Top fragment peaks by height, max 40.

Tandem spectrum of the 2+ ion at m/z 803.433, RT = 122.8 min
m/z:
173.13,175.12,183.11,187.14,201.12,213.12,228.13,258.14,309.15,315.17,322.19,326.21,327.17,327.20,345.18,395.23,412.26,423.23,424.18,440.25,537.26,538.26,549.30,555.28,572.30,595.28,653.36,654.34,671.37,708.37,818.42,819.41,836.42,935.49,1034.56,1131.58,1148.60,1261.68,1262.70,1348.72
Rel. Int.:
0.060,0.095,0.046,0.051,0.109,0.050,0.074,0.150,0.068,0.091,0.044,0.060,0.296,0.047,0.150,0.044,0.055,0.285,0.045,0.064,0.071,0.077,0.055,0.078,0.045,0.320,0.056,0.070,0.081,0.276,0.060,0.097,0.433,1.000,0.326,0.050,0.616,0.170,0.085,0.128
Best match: SGLSLNVVQLGDTFR - 99%
Elemental formula: C70H116N20O23
Explained intensity: 89%
Precursor neutral mass: 1604.851 Da
Peak annotations: 173.13 -> int. LS-CO, 175.12 -> y1, 183.11 -> int. LS-H2O, 201.12 -> int. LS, 228.13 -> int. LN, 258.14 -> b3, 315.17 -> int. SLN, 322.19 -> y2, 327.17 -> b4-H2O, 327.20 -> int. LNV, 345.18 -> b4, 423.23 -> y3, 440.25 -> b5-H2O, 538.26 -> y4, 555.28 -> b6-NH3, 572.30 -> b6, 595.28 -> y5, 653.36 -> b7-H2O, 654.34 -> b7-NH3, 671.37 -> b7, 708.37 -> y6, 818.42 -> y7-H2O, 836.42 -> y7, 935.49 -> y8, 1034.56 -> y9, 1131.58 -> y10-NH3, 1148.60 -> y10, 1261.68 -> y11, 1348.72 -> y12

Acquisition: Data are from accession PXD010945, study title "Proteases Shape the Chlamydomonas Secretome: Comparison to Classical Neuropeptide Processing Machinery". The specimen is from Chlamydomonas reinhardtii. Peptides were generated by digestion with trypsin. Data acquired on Orbitrap Fusion.